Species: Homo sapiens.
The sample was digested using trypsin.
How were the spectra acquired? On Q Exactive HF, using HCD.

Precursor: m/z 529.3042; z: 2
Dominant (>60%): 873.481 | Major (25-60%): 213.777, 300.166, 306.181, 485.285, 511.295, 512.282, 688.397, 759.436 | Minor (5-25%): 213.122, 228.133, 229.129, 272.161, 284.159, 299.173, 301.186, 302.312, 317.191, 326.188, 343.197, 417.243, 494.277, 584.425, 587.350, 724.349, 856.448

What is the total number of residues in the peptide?
Its length is 9 residues.

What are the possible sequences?
ALNATK(ac)LER (very strong)

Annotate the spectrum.
299.173 b3, 343.197 int. ATK(ac), 417.243 y3, 587.350 y4, 688.397 y5, 759.436 y6, 856.448 y7-NH3, 873.481 y7

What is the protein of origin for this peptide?
DDB1- and CUL4-associated factor 13 (DCAF13, Q9NV06), residues 44 to 52.

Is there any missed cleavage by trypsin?
Zero.